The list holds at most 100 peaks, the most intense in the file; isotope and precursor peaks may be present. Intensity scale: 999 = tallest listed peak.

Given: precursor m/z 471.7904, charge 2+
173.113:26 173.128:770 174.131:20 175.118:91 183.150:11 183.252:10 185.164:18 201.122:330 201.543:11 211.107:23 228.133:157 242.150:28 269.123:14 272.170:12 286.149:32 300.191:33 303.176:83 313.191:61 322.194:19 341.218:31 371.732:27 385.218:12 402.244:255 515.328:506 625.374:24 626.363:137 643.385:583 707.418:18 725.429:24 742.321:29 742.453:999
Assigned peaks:
| m/z | ion |
|---|---|
| 173.128 | a2 |
| 174.131 | a2 isotope |
| 175.118 | y1 |
| 201.122 | b2 |
| 228.133 | int(VQ) |
| 242.150 | int(QL) |
| 286.149 | y2-NH3 |
| 300.191 | b3 |
| 303.176 | y2 |
| 322.194 | y5++ |
| 341.218 | int(IVQ) |
| 371.732 | y6++ |
| 385.218 | y3-NH3 |
| 402.244 | y3 |
| 515.328 | y4 |
| 626.363 | y5-NH3 |
| 643.385 | y5 |
| 725.429 | y6-NH3 |
| 742.453 | y6 |
Proposed sequence: SIVQLVQR (prob. 99%)
Calculated monoisotopic mass: 941.5658 Da
Precursor error: +0.5 ppm
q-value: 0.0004
Specificity: one end was not made by the enzyme
Stretches of unproven order: S1-I2

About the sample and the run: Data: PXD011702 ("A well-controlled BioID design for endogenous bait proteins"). Sample organism: Homo sapiens. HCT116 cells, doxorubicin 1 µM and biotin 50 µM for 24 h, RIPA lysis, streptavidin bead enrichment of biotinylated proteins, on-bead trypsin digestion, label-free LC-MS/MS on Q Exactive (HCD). Conditions of this sample: strain: HCT116; material: cells; treatment: doxorubicin and biotin; dose: doxorubicin 1 µM; biotin 50 µM; time: 24 h; medium: McCoy's 5A with dialyzed FBS; extract: streptavidin enrichment of biotinylated proteins. The sample was digested using trypsin. The instrument was Q Exactive. Fragments with a clear isotope pattern were recalculated as singly charged ions.